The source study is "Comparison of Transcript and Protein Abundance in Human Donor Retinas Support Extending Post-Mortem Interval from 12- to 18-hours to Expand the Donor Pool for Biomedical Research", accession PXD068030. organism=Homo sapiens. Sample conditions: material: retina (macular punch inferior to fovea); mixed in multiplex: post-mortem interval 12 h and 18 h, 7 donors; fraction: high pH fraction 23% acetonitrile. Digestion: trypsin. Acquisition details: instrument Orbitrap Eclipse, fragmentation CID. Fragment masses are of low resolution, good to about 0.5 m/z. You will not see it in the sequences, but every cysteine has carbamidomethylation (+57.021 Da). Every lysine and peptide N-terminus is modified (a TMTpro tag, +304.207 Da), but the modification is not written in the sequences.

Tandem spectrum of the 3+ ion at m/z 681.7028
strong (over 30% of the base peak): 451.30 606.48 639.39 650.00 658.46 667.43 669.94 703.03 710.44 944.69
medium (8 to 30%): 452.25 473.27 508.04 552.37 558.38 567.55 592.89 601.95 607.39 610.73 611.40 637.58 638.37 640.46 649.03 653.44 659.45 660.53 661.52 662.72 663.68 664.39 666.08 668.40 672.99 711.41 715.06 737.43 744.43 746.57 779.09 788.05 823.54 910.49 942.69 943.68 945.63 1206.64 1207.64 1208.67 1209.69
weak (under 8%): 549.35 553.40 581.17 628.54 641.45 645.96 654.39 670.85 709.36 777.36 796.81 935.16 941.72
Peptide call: SSQHGGSSTSLASTK, 0.99
Elemental formula: C72[13C]14H145N21[15N]4O31
Calculated monoisotopic mass: 2042.0889 Da
Bond coverage: 8 of 14
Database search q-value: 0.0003
Taxon: Homo sapiens
Precursor neutral mass: 2042.087 Da
Order not fixed by the main ion series: S1-H4, G5-S7, S8-T9
Fragment annotation: b_11-H2O^2 658.46, b_12^2 703.03, b_11^2 667.43, y_3 639.39, y_4 710.44, y_1 451.30, b_10-H2O^2 601.95, y_2 552.37, b_13^2 746.57, b_14-H2O^2 788.05, b_13-H2O^2 737.43, b_10^2 610.73, b_9-H2O^2 558.38, y_3 13C 640.46, y_5 823.54, y_4 13C 711.41, y_6 910.49, b_7^2 473.27, b_9^2 567.55, b_4 744.43, y_1 13C 452.25, y_2 13C 553.40, b_14^2 796.81